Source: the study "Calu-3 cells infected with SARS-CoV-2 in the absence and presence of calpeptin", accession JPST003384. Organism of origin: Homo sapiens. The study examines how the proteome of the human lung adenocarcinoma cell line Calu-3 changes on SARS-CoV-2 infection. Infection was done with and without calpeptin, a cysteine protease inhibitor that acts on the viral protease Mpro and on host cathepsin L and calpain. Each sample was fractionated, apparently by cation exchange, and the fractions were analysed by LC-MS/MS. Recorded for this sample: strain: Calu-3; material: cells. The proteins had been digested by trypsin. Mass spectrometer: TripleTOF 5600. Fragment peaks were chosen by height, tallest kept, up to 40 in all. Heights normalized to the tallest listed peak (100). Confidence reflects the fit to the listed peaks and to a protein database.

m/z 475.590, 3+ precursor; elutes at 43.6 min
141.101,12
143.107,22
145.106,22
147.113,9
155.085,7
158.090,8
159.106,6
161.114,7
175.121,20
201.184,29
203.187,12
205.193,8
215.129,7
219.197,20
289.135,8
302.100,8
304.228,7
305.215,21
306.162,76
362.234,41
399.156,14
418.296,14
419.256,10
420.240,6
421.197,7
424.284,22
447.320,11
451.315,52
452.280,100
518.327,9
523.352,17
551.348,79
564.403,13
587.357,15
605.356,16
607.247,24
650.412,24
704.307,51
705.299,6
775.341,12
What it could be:
#1 (itraq8)-FVVAPGEDMR (confident)
Mods: an iTRAQ 8-plex tag on the N-terminus
Intensity explained: 55%
Protein: Thiol S-methyltransferase TMT1B (TMT1B, Q6UX53)
Protein's organism: Homo sapiens
Neutral mass: 1423.748 Da
Residues whose order the peaks leave open: G6-D8
Peaks accounted for: 452.28 b1, 551.35 b2, 306.16 y2, 704.31 y6, 607.25 y5, 650.41 b3, 424.28 a1, 305.22 intact tag, 175.12 y1, 523.35 a2, 775.34 y7, 302.10 int GED, 158.09 y1-NH3, 289.14 y2-NH3